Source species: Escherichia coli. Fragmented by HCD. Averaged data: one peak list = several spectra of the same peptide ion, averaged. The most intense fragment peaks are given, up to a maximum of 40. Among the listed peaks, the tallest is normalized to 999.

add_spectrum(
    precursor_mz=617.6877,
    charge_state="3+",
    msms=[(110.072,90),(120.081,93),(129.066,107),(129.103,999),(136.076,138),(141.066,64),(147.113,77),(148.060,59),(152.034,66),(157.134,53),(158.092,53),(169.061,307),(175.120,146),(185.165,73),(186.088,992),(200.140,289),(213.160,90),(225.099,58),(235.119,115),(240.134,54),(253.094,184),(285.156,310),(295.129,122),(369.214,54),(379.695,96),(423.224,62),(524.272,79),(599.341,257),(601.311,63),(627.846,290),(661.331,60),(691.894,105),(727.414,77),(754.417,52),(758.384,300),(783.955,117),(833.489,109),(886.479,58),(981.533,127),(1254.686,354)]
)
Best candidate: GQVLAKPGTIKPHTKFE, probability 0.99
Modifications: none; Calculated monoisotopic mass: 1850.0414 Da; Intensity explained: 64%
Identified fragments:
m/z 148.060: y1
m/z 295.129: y2
m/z 423.224: y3
m/z 524.272: y4
m/z 661.331: y5
m/z 758.384: y6
m/z 379.695: y6++
m/z 886.479: y7
m/z 1254.686: y11
m/z 627.846: y11++
m/z 691.894: y12++
m/z 727.414: y13++
m/z 783.955: y14++
m/z 833.489: y15++
m/z 186.088: b2
m/z 285.156: b3
m/z 169.061: b2-NH3
m/z 158.092: a2
m/z 185.165: internal VL-CO
m/z 200.140: internal AK
m/z 213.160: internal VL
m/z 235.119: internal PH
m/z 369.214: internal PGTI
m/z 110.072: imm. H
m/z 120.081: imm. F